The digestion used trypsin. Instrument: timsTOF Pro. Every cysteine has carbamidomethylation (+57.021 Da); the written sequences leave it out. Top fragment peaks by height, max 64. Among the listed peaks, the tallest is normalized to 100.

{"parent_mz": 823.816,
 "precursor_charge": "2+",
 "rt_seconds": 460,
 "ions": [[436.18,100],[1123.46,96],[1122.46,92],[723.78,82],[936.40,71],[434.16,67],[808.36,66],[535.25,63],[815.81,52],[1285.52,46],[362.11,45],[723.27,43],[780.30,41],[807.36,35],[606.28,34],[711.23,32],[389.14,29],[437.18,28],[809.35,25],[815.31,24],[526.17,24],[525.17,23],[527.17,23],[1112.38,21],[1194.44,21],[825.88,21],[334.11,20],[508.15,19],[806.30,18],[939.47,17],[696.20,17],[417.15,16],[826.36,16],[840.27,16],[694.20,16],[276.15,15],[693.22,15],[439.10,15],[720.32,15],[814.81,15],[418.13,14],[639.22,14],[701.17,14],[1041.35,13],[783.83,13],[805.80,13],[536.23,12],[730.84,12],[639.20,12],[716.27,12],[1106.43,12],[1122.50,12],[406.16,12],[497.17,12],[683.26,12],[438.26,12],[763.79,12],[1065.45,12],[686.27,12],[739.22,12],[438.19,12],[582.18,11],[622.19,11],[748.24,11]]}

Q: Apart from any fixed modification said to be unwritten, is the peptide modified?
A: No, there is none to report.

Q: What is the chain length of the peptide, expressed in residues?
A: Its length is 14 residues.

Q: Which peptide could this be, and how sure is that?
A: SNCYGEESNAVCEK, probability 99%

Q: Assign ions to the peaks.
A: 276.15 (y2), 334.11 (a3), 362.11 (b3), 389.14 (int. VCE), 436.18 (y3), 497.17 (a4), 508.15 (b4-NH3), 525.17 (b4), 535.25 (y4), 582.18 (b5), 606.28 (y5), 693.22 (b6-H2O), 694.20 (b6-NH3), 711.23 (b6), 720.32 (y6), 723.27 (y12(2+)), 780.30 (y13(2+)), 807.36 (y7), 814.81 (precursor-H2O(2+)), 815.31 (precursor-NH3(2+)), 840.27 (b7), 936.40 (y8), 1041.35 (b9), 1065.45 (y9), 1112.38 (b10), 1122.46 (y10), 1123.46 (y10 13C), 1194.44 (b11-NH3), 1285.52 (y11)